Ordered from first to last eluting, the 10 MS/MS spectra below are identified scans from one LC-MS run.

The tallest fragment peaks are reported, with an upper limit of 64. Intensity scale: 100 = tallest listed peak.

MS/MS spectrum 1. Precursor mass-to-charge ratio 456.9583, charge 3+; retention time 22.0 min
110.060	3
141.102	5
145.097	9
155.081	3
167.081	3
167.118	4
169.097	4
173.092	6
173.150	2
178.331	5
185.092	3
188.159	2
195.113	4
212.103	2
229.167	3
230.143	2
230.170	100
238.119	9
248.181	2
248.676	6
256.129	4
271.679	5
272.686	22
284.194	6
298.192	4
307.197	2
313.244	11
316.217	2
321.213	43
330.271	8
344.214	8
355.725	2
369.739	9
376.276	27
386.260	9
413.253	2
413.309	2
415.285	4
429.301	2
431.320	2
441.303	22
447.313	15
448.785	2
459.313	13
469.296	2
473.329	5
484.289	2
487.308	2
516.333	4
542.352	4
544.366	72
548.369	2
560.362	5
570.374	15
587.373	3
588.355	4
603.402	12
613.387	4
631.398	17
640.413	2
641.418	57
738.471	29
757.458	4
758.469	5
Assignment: [TMT6plex]-VAVAATGPPK[TMT6plex] [fairly confident, 90%]
Formula: C57[13C]8H111N13[15N]2O16; Theoretical neutral mass: 1367.8542 Da; Matched intensity: 31%; Measured neutral mass: 1367.853 Da; Order not fixed by the main ion series: V1-A4, T6-P8
Fragment ions: whole tag 230.170 | b5 641.418 | y1 376.276 | b4 570.374 | y2 473.329 | y5-H2O(2+) 355.725

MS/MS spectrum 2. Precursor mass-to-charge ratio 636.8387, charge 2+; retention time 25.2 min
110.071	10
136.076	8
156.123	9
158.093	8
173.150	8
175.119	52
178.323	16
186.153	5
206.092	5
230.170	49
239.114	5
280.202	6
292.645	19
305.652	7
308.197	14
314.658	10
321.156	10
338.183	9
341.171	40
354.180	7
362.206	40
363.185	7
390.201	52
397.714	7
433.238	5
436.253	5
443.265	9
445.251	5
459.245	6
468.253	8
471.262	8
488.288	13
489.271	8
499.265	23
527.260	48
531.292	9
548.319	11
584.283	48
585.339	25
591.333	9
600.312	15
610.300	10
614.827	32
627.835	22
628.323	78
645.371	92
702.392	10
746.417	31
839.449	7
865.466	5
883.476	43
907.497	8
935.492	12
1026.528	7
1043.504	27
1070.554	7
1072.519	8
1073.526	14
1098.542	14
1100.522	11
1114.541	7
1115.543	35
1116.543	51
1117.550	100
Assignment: [TMT6plex]-C[Carbamidomethyl]HTPPLYR [confident, 99%]
Formula: C54[13C]4H90N15[15N]O14S; Theoretical neutral mass: 1271.6648 Da; Matched intensity: 55%; Measured neutral mass: 1271.663 Da; Order not fixed by the main ion series: P5-L6
Fragment ions: y5 645.371 | prec-NH3(2+) 628.323 | b1 390.201 | y1 175.119 | whole tag 230.170 | b2 527.260 | y7 883.476 | a1 362.206 | y6 746.417 | a2 499.265 | prec-H2O(2+) 627.835 | a3 600.312 | int(PPL) 308.197 | b6 935.492 | y4 548.319 | immonium H 110.071 | y2-NH3 321.156 | b3-H2O 610.300 | y2 338.183 | y4-NH3 531.292 | int(PPLY) 471.262 | y1-NH3 158.093 | immonium Y 136.076 | b6(2+) 468.253 | a6 907.497 | b4-H2O(2+) 354.180 | b4(2+) 363.185 | b6-H2O(2+) 459.245 | y7-H2O 865.466 | int(HT) 239.114 | y7-H2O(2+) 433.238

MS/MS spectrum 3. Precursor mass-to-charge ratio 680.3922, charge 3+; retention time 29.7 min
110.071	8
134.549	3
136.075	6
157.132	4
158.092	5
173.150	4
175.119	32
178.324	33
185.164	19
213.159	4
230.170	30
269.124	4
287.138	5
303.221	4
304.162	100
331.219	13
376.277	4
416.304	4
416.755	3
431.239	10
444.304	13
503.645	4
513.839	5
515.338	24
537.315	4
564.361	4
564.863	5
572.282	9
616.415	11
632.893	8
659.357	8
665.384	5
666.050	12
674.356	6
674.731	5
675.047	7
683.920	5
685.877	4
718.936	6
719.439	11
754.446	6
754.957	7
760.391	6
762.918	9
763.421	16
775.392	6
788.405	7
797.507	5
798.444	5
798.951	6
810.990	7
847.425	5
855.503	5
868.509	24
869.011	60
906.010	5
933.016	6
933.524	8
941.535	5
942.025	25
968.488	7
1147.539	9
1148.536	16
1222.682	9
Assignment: [TMT6plex]-TIAPGK[TMT6plex]THTAAIDER [confident, 99%]
Formula: C83[13C]8H153N23[15N]2O27; Theoretical neutral mass: 2038.1577 Da; Matched intensity: 52%; Measured neutral mass: 2038.155 Da; Order not fixed by the main ion series: P4-G5
Fragment ions: y2 304.162 | y1 175.119 | whole tag 230.170 | b3 515.338 | b13(2+) 868.509 | y12(2+) 13C 763.421 | b2 444.304 | b1 331.219 | y12(2+) 762.918 | b14(2+) 13C 933.524 | b8(2+) 632.893 | immonium H 110.071 | b12(2+) 810.990 | b11(2+) 754.446 | y13(2+) 13C 798.951 | y7 775.392 | b14(2+) 933.016 | y6 674.356 | b10(2+) 718.936 | y1-NH3 158.092 | y13(2+) 798.444 | b6(2+) 513.839 | b7(2+) 13C 564.863 | y2-NH3 287.138 | b7(2+) 564.361 | y10(2+) 685.877 | a2 416.304 | a1 303.221

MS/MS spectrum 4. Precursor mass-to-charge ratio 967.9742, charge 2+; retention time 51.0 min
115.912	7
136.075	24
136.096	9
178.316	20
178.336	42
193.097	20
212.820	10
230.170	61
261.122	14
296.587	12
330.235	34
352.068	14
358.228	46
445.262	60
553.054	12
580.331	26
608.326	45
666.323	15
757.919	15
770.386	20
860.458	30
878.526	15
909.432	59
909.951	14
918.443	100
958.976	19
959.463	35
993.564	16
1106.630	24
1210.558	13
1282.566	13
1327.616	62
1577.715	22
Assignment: [TMT6plex]-QSYPNSYSLNRYDV [fairly confident, 90%]
Formula: C83[13C]4H128N21[15N]O28; Theoretical neutral mass: 1933.9373 Da; Matched intensity: 58%; Measured neutral mass: 1933.934 Da; Order not fixed by the main ion series: P4-L9, N10-R11, Y12-D13
Fragment ions: y11 1327.616 | whole tag 230.170 | b2 445.262 | b13(2+) 909.432 | b1 358.228 | b3 608.326 | prec-NH3(2+) 959.463 | a1 330.235 | a3 580.331 | immonium Y 136.075 | y13 1577.715 | b11(2+) 770.386 | prec-H2O(2+) 958.976 | y5 666.323 | int(YP) 261.122

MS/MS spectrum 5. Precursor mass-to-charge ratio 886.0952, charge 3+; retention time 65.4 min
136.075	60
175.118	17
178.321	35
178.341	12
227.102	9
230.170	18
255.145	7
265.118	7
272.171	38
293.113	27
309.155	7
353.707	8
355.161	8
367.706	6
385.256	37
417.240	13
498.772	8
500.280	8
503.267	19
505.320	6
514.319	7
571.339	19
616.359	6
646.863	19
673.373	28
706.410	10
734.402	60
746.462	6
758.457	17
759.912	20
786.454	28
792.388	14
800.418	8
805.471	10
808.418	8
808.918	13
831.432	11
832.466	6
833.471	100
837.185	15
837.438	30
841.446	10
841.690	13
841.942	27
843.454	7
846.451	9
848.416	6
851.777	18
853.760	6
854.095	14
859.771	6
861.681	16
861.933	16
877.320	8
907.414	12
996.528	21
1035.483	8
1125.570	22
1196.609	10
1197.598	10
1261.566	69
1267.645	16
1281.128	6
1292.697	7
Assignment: [TMT6plex]-VGQGYVYEAAQPEQDEYDIPR [confident, 99%]
Formula: C115[13C]4H175N28[15N]O40; Theoretical neutral mass: 2655.2656 Da; Matched intensity: 54%; Measured neutral mass: 2655.264 Da; Order not fixed by the main ion series: V1-Q3, P12-Q14, E16-Y17
Fragment ions: b6 833.471 | y10 1261.566 | b5 734.402 | immonium Y 136.075 | y2 272.171 | y3 385.256 | int(YE) 293.113 | b8 1125.570 | b7 996.528 | b4 571.339 | whole tag 230.170 | y1 175.118 | b10 1267.645 | y6 792.388 | y7 907.414 | a5 706.410 | a6 805.471 | b9 1196.609 | int(PE) 227.102 | y4 500.280 | int(QPE) 355.161 | b3 514.319 | y2-NH3 255.145 | int(YE-CO) 265.118

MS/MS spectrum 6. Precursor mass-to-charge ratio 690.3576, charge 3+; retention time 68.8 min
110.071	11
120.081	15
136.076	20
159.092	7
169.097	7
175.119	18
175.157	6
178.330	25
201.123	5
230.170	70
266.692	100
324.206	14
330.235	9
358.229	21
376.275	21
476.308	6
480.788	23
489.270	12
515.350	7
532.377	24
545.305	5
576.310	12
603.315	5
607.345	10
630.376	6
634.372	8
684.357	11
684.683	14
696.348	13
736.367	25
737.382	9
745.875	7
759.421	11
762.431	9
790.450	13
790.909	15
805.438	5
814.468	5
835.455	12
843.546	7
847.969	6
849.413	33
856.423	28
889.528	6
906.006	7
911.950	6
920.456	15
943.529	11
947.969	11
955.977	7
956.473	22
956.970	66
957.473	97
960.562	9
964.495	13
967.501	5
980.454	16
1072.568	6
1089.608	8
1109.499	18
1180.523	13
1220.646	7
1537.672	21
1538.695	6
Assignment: [TMT6plex]-QMSC[Carbamidomethyl]LMEALEDK[TMT6plex]R [confident, 99%]
Formula: C80[13C]8H151N21[15N]2O27S3; Theoretical neutral mass: 2068.0521 Da; Matched intensity: 52%; Measured neutral mass: 2068.051 Da; Order not fixed by the main ion series: S3-L5, L9-E10
Fragment ions: y2(2+) 266.692 | whole tag 230.170 | b5 849.413 | y12(2+) 856.423 | y2 532.377 | y6(2+) 480.788 | b11 1537.672 | b1 358.229 | b7 1109.499 | y1 175.119 | b6 980.454 | y11(2+) 790.909 | y3(2+) 324.206 | prec-NH3(3+) 684.683 | b8 1180.523 | b2 489.270 | y4-NH3 759.421 | y6-NH3 943.529 | prec-H2O(3+) 684.357 | b12(2+) 947.969 | a1 330.235 | y6 960.562 | y7 1089.608 | y2-NH3 515.350 | y8 1220.646 | y3-NH3 630.376 | y5 889.528 | y7-NH3 1072.568 | y7(2+) 545.305

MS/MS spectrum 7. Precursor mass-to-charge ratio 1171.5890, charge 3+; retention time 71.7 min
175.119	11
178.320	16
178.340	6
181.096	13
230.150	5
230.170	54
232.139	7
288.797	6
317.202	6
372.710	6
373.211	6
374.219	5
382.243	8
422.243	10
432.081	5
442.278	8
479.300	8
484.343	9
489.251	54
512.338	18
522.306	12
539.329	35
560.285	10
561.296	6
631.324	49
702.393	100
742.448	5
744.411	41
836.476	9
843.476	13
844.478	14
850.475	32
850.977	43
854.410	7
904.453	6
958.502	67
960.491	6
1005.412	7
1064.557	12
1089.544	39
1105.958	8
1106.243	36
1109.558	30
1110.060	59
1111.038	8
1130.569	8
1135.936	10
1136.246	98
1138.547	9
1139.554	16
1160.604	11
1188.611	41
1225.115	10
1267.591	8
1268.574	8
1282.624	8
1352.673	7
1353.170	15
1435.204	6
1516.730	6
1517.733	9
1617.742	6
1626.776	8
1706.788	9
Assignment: [TMT6plex]-SGDAAIVEM[Oxidation]VPGK[TMT6plex]PM[Oxidation]C[Carbamidomethyl]VESFSQYPPLGR [fairly confident, 90%]
Formula: C148[13C]8H248N36[15N]2O47S3; Theoretical neutral mass: 3511.7555 Da; Matched intensity: 43%; Measured neutral mass: 3511.745 Da; Order not fixed by the main ion series: E8-S19, F20-Q22, P25-L26
Fragment ions: y6 702.393 | b3 489.251 | whole tag 230.170 | b5 631.324 | y19-H2O(2+) 1188.611 | b6 744.411 | y5 539.329 | int(PGK[TMT6plex]) 512.338 | y18-NH3(2+) 1139.554 | b7 13C 844.478 | b7 843.476 | y5-NH3 522.306 | y9 1064.557 | y1 175.119 | b4 560.285 | b19(2+) 1225.115 | y4 442.278 | y2 232.139 | b1 317.202 | b2 374.219

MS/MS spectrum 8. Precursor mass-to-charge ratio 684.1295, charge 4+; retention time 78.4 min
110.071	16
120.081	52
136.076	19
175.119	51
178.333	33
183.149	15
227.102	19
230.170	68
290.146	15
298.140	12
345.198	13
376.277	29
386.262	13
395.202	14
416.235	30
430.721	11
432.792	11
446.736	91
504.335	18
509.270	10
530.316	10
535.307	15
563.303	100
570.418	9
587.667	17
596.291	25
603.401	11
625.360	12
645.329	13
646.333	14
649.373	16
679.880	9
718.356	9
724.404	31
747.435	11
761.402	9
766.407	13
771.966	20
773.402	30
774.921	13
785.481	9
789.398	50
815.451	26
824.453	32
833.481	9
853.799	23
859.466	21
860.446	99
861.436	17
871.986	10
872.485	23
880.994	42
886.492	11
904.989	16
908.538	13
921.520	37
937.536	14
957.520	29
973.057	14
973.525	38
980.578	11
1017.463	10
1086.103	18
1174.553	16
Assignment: [TMT6plex]-DAFPEAIIVK[TMT6plex]PSDIFGREDR [confident, 99%]
Formula: C118[13C]8H199N29[15N]2O36; Theoretical neutral mass: 2732.4903 Da; Matched intensity: 70%; Measured neutral mass: 2732.489 Da; Order not fixed by the main ion series: P4-E5, P11-D13, I14-E18
Fragment ions: b3 563.303 | b6 860.446 | y7(2+) 446.736 | whole tag 230.170 | immonium F 120.081 | y1 175.119 | b5 789.398 | y13(2+) 880.994 | b7 973.525 | b13(2+) 921.520 | y12(2+) 824.453 | y17(3+) 724.404 | b2 416.235 | b18(3+) 815.451 | y10(2+) 596.291 | b19(3+) 853.799 | y13-NH3(2+) 872.485 | b10(2+) 771.966 | int(PE) 227.102 | y17(2+) 1086.103 | y13(3+) 587.667 | y10-NH3 1174.553 | y2 290.146 | a3 535.307 | y14(2+) 937.536 | y15(2+) 973.057 | y11-NH3(2+) 766.407 | y11(2+) 774.921 | b1 345.198 | int(PEA) 298.140 | y14(3+) 625.360 | y13-H2O(2+) 871.986 | int(IVK[TMT6plex]) 570.418 | prec-NH3(4+) 679.880 | a5 761.402

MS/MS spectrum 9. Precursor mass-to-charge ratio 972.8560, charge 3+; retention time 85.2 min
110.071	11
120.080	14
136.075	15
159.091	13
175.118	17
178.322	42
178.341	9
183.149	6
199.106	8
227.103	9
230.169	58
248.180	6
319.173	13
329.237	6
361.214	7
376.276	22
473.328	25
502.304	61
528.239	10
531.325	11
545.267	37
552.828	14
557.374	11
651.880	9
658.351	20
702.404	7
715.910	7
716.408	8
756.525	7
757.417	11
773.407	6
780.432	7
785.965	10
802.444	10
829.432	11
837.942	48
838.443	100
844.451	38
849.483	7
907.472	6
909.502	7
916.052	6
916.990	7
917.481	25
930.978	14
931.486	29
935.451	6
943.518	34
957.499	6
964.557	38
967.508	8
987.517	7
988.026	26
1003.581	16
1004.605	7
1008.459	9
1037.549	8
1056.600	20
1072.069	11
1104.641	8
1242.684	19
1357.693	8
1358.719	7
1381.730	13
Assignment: [TMT6plex]-MGLK[TMT6plex]DTPTQEDWLVSVLPEGSR [confident, 99%]
Formula: C123[13C]8H212N30[15N]2O40S; Theoretical neutral mass: 2915.5468 Da; Matched intensity: 55%; Measured neutral mass: 2915.546 Da; Order not fixed by the main ion series: G2-L3, K4-D5, P7-T8, P18-E19, G20-S21
Fragment ions: b5(2+) 502.304 | whole tag 230.169 | b11(2+) 837.942 | y8 844.451 | y5 545.267 | y9 943.518 | b12(2+) 13C 931.486 | y6 658.351 | y10 1056.600 | y11 1242.684 | y1 175.118 | b5 1003.581 | b12(2+) 930.978 | b6(2+) 552.828 | y3 319.173 | immonium W 159.091 | b15-NH3(2+) 1072.069 | b11-NH3(2+) 829.432 | b3 531.325 | y7 757.417 | y5-NH3 528.239 | int(PE) 227.103 | b8(2+) 651.880 | b6 1104.641 | int(TP) 199.106 | y12 1357.693 | b9(2+) 13C 716.408 | b13(2+) 987.517 | b10(2+) 780.432 | b9(2+) 715.910 | b1 361.214 | y17(2+) 957.499

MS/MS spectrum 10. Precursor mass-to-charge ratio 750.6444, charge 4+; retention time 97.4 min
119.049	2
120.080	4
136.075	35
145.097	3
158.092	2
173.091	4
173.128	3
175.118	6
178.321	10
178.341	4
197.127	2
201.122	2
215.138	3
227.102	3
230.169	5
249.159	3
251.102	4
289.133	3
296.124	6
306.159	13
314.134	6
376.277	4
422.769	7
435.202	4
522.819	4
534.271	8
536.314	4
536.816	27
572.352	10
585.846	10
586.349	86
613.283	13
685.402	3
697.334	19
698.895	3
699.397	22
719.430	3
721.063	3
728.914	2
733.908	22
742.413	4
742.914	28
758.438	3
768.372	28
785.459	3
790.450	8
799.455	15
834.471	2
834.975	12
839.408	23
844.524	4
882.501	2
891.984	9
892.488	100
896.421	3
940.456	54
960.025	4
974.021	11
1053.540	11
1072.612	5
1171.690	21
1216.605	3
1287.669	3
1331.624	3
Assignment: [TMT6plex]-EK[TMT6plex]QPMVPESLADYITAAYVEMR [confident, 99%]
Formula: C128[13C]8H217N29[15N]2O40S2; Theoretical neutral mass: 2998.5550 Da; Matched intensity: 85%; Measured neutral mass: 2998.548 Da; Order not fixed by the main ion series: E1-Q3, P4-M5, P7-E8
Fragment ions: b12(2+) 892.488 | b6(2+) 586.349 | y8 940.456 | immonium Y 136.075 | b9(2+) 742.914 | y6 768.372 | b5(2+) 536.816 | y7 839.408 | b9-H2O(2+) 733.908 | b8(2+) 699.397 | b6 1171.690 | y5 697.334 | b10(2+) 799.455 | y2 306.159 | int(PESLAD) 613.283 | b11(2+) 834.975 | b13(2+) 974.021 | y9 1053.540 | b10-H2O(2+) 790.450 | y4 534.271 | b3(2+) 422.769 | int(PES) 314.134 | int(PES-H2O) 296.124 | y1 175.118 | whole tag 230.169 | b3 844.524 | y3 435.202 | int(TA) 173.091 | y11 1331.624 | int(PE) 227.102 | y10 1216.605 | int(TA-CO) 145.097 | int(IT) 215.138 | int(SL-CO) 173.128 | y2-NH3 289.133 | int(VP) 197.127 | int(SL) 201.122 | y1-NH3 158.092

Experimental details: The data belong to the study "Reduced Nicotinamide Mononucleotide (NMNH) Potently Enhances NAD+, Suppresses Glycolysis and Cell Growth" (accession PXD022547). The sample derives from Homo sapiens. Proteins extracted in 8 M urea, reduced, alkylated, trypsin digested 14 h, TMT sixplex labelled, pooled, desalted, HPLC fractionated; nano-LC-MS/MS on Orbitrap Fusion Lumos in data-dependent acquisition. Sample details: material: cultured cells. Protease for the digest: trypsin. For these measurements the instrument was Orbitrap Fusion Lumos and fragmentation was done by HCD.